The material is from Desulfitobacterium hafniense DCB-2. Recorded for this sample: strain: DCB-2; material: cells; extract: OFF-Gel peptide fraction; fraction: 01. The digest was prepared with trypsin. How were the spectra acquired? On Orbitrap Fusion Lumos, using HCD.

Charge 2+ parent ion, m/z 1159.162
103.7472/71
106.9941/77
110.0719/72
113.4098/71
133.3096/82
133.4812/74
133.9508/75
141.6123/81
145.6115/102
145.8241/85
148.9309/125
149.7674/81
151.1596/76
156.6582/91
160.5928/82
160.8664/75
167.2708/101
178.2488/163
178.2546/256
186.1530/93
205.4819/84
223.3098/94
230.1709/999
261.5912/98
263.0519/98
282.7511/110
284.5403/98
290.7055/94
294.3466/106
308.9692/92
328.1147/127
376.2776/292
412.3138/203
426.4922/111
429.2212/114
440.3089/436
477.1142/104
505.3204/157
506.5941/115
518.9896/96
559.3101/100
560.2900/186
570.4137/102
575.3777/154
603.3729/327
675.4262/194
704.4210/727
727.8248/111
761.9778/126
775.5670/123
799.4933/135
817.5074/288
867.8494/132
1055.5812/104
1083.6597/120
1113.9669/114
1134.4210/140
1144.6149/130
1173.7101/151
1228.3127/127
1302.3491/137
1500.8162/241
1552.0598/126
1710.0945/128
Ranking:
1) [+229.1629]-PLYTLPDDSLAVQAVEK[+229.1629] (0.99)
Calculated monoisotopic mass: 2316.2983 Da
Explained intensity: 47%
Bonds covered: 8 of 16
From protein: Cobyrinic acid ac-diamide synthase (Dhaf_2794, B8FX99)
Species: Desulfitobacterium hafniense
Ions assigned:
cleaved tag	230.1709
PDD internal	328.1147
y1	376.2776
a2	412.3138
b2	440.3089
y2	505.3204
a3	575.3777
b3	603.3729
y4	675.4262
b4	704.4210
b5-H2O	799.4933
b5	817.5074
b8	1144.6149
y9	1173.7101
y12	1500.8162